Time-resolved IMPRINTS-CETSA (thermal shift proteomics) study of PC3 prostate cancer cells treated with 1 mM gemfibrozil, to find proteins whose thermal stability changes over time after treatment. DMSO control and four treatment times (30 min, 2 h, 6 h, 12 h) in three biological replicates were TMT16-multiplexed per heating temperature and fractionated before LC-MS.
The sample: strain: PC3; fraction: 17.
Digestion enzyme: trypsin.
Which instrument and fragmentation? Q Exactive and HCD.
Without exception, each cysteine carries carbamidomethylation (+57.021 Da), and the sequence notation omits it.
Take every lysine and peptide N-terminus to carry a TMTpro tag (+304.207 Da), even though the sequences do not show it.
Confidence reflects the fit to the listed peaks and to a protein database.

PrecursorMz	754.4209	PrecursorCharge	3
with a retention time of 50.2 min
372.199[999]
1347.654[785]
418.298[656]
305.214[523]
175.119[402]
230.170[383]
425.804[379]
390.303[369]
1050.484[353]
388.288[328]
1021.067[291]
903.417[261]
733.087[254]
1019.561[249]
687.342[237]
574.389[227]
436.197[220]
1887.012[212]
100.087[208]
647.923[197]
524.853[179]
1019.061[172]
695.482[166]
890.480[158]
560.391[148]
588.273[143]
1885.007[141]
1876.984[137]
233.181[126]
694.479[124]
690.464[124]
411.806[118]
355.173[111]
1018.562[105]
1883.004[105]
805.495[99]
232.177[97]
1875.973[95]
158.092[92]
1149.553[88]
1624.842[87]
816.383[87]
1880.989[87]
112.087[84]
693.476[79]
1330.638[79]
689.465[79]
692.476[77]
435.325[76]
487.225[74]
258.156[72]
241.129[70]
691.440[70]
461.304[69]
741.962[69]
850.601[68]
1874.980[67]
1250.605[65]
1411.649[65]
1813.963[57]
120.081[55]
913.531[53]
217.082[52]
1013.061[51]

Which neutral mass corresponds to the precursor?
M = (m/z − 1.00728) × 3 = 2260.241 Da.

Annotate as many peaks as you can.
112.087 (imm. R-NH3), 120.081 (imm. F), 158.092 (y1-NH3), 175.119 (y1), 258.156 (y2-CH4SO), 305.214 (tag ion), 372.199 (y3-CH4SO), 390.303 (a1), 418.298 (b1), 425.804 (b2²⁺), 436.197 (y3), 487.225 (y4-CH4SO), 524.853 (b4²⁺), 574.389 (b5²⁺), 588.273 (y5-CH4SO), 647.923 (b6²⁺), 687.342 (y6-CH4SO), 691.440 (b7²⁺), 733.087 (precursor-CH4SO³⁺), 805.495 (b9²⁺), 816.383 (y7-CH4SO), 850.601 (b2), 903.417 (y8-CH4SO), 913.531 (b11²⁺), 1050.484 (y9-CH4SO), 1149.553 (y10-CH4SO), 1250.605 (y11-CH4SO), 1347.654 (y12-CH4SO), 1411.649 (y12)

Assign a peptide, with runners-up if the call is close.
IKPTVFSEVTDNM(+15.99)R [99%]

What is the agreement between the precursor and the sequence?
theoretical_mz=754.4200; error=+1.2 ppm.

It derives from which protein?
Retinaldehyde dehydrogenase 3 (ALDH1A3, P47895), residues 393 to 406.